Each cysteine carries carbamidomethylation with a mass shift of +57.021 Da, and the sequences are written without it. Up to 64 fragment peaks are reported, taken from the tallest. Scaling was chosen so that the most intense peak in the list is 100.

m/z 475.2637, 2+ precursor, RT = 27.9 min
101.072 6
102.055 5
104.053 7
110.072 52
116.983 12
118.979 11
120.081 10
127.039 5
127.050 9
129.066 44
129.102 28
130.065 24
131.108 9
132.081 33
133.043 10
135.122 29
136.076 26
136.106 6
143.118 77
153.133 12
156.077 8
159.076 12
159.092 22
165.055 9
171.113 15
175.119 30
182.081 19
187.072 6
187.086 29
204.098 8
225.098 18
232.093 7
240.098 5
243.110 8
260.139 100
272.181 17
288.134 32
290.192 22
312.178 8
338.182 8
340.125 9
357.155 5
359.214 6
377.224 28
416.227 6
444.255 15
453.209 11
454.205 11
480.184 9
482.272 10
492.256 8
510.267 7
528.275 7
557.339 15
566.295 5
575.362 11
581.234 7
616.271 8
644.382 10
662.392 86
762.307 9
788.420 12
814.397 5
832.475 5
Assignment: TWSVVSHK[Label:13C(6)]
Chance of being right: 0.99
Modifications: a heavy SILAC label on K8; Formula: C37[13C]6H66N12O12; Calculated monoisotopic mass: 948.5124 Da; Mass error: +0.4 ppm; Explained intensity: 40%; Cleavages seen: 5 of 7; Protein's organism: Mus musculus; Precursor neutral mass: 948.513 Da; Order not fixed by the main ion series: T1-W2
Peaks accounted for:
  110.072 H immonium
  135.122 y(1)-H2O+
  136.106 y(1)-NH3+
  153.133 y(1)+
  159.092 W immonium
  260.139 a(2)+
  272.181 y(2)-H2O+
  288.134 b(2)+
  290.192 y(2)+
  357.155 b(3)-H2O+
  359.214 y(3)-H2O+
  377.224 y(3)+
  416.227 y(7)-NH3++
  575.362 y(5)+
  644.382 y(6)-H2O+
  662.392 y(6)+

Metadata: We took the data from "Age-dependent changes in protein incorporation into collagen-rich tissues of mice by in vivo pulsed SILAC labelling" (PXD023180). Species of origin: Mus musculus. The proteins were cleaved with trypsin. These are HCD spectra.